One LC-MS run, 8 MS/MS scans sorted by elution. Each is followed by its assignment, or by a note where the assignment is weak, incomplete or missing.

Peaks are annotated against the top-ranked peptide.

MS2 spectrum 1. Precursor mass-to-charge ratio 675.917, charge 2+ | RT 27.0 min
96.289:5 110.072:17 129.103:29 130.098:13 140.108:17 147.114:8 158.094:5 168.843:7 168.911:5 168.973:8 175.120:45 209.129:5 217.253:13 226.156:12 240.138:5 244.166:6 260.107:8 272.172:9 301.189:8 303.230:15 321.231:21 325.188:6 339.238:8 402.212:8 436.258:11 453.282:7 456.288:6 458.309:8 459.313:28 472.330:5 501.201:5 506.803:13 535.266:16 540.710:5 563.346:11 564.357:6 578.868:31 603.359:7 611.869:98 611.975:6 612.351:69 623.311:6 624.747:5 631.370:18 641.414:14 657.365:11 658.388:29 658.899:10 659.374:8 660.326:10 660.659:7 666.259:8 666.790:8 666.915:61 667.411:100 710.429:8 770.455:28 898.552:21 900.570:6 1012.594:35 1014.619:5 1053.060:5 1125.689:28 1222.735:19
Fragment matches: 175.120 y1 +R | 272.172 y2 +P | 456.288 y3 +K[+56.0262] | 641.414 y5 +GK | 770.455 y6 +E | 898.552 y7 +K | 1012.594 y8 +N | 506.803 y8^2 | 1125.689 y9 +L | 563.346 y9^2 | 1222.735 y10 +P | 611.869 y10^2 | 226.156 b2 +KP | 339.238 b3 +L | 453.282 b4 +N | 710.429 b6 +KE | 158.094 y1-NH3 | 603.359 y10-NH3^2 | 209.129 b2-NH3 | 321.231 b3-H2O | 436.258 b4-NH3 | 564.357 b5-NH3 | 666.915 parent-H2O^2 | 667.411 parent-NH3^2 | 325.188 internal-PLN
Candidate: KPLNKEGKK[+56.0262]PR, probability 80% or KPLNKEGK[+56.0262]KPR, probability 10%

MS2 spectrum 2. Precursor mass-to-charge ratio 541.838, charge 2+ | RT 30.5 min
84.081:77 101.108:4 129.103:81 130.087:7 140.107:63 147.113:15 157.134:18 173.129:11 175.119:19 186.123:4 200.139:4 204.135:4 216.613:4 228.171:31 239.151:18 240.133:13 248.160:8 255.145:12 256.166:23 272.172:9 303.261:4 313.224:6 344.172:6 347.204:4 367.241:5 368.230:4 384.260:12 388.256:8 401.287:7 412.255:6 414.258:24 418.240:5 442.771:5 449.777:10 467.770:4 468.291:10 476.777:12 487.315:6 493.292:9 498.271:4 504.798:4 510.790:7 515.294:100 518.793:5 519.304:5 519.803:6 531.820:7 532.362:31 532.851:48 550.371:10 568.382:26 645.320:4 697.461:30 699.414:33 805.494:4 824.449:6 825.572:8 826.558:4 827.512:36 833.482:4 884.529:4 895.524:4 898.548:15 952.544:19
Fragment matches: 175.119 y1 +R | 347.204 y3 +AT | 418.240 y4 +A | 515.294 y5 +P | 699.414 y6 +K[+56.0262] | 827.512 y7 +K | 414.258 y7^2 | 898.548 y8 +A | 449.777 y8^2 | 256.166 b2 +K[+56.0262]A | 384.260 b3 +K | 568.382 b4 +K[+56.0262] | 498.271 y5-NH3 | 550.371 b4-H2O | 157.134 a1 | 228.171 a2 | 240.133 internal-PAA | 84.081 immonium K-NH3 | 101.108 immonium K
Candidate: K[+56.0262]AKK[+56.0262]PAATR, probability 90%

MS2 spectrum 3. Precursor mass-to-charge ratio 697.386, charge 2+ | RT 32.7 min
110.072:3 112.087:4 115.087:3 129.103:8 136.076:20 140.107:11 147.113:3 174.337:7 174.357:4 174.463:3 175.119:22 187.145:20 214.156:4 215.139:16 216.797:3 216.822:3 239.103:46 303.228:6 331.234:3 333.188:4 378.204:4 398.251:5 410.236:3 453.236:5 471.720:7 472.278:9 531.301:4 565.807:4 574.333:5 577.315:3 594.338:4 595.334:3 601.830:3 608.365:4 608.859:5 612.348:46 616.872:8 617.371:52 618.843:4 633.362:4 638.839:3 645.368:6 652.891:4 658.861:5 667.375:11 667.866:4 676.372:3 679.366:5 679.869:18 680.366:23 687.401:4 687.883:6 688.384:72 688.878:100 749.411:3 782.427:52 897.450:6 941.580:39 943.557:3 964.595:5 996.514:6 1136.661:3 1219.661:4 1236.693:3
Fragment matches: 175.119 y1 +R | 333.188 y3 +SA | 574.333 y5 +GK[+56.0262] | 645.368 y6 +A | 782.427 y7 +H | 897.450 y8 +D | 996.514 y9 +V | 633.362 y11^2 +IR | 398.251 b3 +QIR | 612.348 b5 +VD | 749.411 b6 +H | 531.301 b9^2 +AGK[+56.0262] | 1219.661 b11 +SA | 594.338 b5-H2O | 565.807 b10-H2O^2 | 214.156 a2 | 688.384 parent-H2O^2 | 688.878 parent-NH3^2 | 110.072 immonium H | 112.087 immonium R-NH3
Candidate: QIRVDHAGK[+56.0262]SAR, probability 90%

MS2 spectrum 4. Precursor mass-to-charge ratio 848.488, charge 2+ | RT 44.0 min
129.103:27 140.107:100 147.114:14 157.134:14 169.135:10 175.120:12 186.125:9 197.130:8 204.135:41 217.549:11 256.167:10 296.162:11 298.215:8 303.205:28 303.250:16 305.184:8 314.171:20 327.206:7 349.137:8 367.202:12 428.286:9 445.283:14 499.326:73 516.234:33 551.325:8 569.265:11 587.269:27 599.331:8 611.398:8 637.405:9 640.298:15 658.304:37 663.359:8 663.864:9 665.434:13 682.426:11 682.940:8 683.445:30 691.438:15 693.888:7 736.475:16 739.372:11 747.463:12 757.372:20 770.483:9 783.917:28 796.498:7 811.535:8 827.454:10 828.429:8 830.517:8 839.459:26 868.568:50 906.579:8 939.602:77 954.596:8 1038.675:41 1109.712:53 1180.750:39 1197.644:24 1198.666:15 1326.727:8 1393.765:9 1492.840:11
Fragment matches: 147.114 y1 +K | 204.135 y2 +G | 303.205 y3 +V | 499.326 y5 +PV | 683.445 y6 +K[+56.0262] | 811.535 y7 +K | 868.568 y8 +G | 939.602 y9 +A | 1038.675 y10 +V | 1109.712 y11 +A | 1180.750 y12 +A | 682.940 y13^2 +K[+56.0262] | 747.463 y14^2 +E | 516.234 b4 | 587.269 b5 +A | 658.304 b6 +A | 757.372 b7 +V | 1197.644 b11 | 599.331 b11^2 | 1393.765 b13 +PV | 1492.840 b14 +V | 129.103 y1-H2O | 186.125 y2-H2O | 569.265 b5-H2O | 640.298 b6-H2O | 739.372 b7-H2O | 169.135 internal-PV-CO | 197.130 internal-PV | 256.167 internal-K[+56.0262]A | 296.162 internal-EK[+56.0262]-H2O | 314.171 internal-EK[+56.0262] | 327.206 internal-K[+56.0262]AA
Candidate: SDEK[+56.0262]AAVAGKK[+56.0262]PVVGK, probability 90%

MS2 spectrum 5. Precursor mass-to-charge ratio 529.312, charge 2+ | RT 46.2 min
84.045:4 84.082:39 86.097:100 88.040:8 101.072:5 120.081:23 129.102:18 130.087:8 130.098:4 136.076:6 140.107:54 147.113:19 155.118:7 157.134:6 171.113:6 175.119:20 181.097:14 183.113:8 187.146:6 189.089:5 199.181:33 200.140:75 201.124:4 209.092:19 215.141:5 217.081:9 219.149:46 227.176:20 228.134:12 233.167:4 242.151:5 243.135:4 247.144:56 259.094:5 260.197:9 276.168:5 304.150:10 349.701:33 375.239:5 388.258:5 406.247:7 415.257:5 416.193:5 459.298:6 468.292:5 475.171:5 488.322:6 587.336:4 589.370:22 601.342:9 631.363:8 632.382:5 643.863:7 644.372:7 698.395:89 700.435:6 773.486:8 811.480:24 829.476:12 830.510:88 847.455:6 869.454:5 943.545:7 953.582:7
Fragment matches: 175.119 y1 +R | 601.342 y4 +NK[+56.0262]Q | 698.395 y5 +P | 349.701 y5^2 | 811.480 y6 +L | 406.247 y6^2 | 247.144 b2 +VF | 219.149 a2 | 84.045 immonium Q-NH3 | 86.097 immonium L/I | 101.072 immonium Q | 120.081 immonium F
Candidate: VFLPNK[+56.0262]QR, probability 85%

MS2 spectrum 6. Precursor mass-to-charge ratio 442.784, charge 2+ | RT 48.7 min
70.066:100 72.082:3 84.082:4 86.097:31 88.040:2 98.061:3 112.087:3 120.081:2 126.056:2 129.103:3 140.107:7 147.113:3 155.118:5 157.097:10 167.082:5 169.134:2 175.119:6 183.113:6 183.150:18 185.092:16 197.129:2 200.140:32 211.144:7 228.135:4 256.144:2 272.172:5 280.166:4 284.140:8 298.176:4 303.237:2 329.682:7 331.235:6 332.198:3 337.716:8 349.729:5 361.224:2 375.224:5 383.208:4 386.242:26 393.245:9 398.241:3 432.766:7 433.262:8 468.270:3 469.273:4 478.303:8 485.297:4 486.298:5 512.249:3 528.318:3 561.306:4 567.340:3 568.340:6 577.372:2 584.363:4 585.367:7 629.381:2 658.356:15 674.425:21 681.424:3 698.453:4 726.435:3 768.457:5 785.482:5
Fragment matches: 147.113 y1 +K | 331.235 y2 +K[+56.0262] | 478.303 y3 +F | 577.372 y4 +V | 674.425 y5 +P | 337.716 y5^2 | 386.242 y6^2 +P | 211.144 b2 +LP | 129.103 y1-H2O | 183.150 a2 | 169.134 internal-PV-CO | 197.129 internal-PV | 332.198 internal-FK[+56.0262] | 528.318 internal-PVFK[+56.0262] | 70.066 immonium P | 72.082 immonium V | 84.082 immonium K-NH3 | 86.097 immonium L/I | 120.081 immonium F
Candidate: LPPVFK[+56.0262]K, probability 90%

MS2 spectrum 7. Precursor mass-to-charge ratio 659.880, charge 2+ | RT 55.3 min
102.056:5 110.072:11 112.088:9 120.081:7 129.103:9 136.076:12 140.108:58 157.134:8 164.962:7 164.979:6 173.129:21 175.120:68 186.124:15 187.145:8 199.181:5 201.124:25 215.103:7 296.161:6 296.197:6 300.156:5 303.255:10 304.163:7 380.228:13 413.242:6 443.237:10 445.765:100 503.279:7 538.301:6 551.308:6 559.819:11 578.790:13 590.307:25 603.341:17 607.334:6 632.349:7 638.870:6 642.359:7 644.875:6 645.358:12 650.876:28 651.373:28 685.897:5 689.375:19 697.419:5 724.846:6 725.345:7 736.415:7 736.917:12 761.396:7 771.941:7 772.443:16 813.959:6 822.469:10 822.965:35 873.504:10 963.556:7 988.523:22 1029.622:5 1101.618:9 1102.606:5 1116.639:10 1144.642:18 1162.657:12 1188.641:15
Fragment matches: 175.120 y1 +R | 304.163 y2 +E | 607.334 y4 +FR | 445.765 y6^2 +K[+56.0262]V | 503.279 y7^2 +D | 559.819 y8^2 +L | 603.341 y9^2 +S | 201.124 b2 +LS | 1144.642 b9 | 443.237 y3-NH3 | 590.307 y4-NH3 | 689.375 y5-NH3 | 873.504 y6-NH3 | 988.523 y7-NH3 | 1101.618 y8-NH3 | 551.308 y8-NH3^2 | 1188.641 y9-NH3 | 296.197 b3-H2O | 173.129 a2 | 1116.639 a9 | 650.876 parent-H2O^2 | 651.373 parent-NH3^2 | 300.156 internal-DK[+56.0262] | 413.242 internal-LDK[+56.0262] | 102.056 immonium E | 112.088 immonium R-NH3 | 120.081 immonium F
Candidate: LSLDK[+56.0262]VFRER, probability 90%

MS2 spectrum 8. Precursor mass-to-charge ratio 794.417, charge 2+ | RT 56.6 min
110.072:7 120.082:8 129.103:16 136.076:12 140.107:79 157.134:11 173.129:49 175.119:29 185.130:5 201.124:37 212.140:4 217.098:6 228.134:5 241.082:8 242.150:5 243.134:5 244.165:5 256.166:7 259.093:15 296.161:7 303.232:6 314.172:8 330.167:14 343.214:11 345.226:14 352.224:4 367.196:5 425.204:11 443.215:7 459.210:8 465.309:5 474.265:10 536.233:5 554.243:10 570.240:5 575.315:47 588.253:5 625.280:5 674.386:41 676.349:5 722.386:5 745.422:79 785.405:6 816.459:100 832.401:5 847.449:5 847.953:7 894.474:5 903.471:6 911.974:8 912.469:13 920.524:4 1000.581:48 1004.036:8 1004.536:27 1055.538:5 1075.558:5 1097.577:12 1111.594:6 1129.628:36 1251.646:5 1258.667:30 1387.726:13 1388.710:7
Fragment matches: 175.119 y1 +R | 345.226 y3 +AV | 474.265 y4 +E | 575.315 y5 +T | 674.386 y6 +V | 745.422 y7 +A | 816.459 y8 +A | 1000.581 y9 +K[+56.0262] | 1129.628 y10 +E | 1258.667 y11 +E | 201.124 b2 +SL | 330.167 b3 +E | 459.210 b4 +E | 588.253 b5 +E | 570.240 b5-H2O | 173.129 a2 | 785.405 parent-H2O^2 | 241.082 internal-EE-H2O | 242.150 internal-AAV | 243.134 internal-LE | 256.166 internal-K[+56.0262]A | 259.093 internal-EE | 296.161 internal-EK[+56.0262]-H2O | 314.172 internal-EK[+56.0262] | 425.204 internal-EEK[+56.0262]-H2O | 443.215 internal-EEK[+56.0262]
Candidate: SLEEEK[+56.0262]AAVTEAVR, probability 90%

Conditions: In terms of species, the sample is from Homo sapiens. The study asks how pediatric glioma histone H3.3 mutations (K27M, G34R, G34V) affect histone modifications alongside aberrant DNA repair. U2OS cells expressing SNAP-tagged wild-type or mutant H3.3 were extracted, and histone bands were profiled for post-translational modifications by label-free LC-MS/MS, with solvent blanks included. The sample: strain: U2OS; material: cells (histone gel bands from total extract). Digestion of the proteins employed trypsin. Spectra from Q Exactive HF, fragmentation method HCD.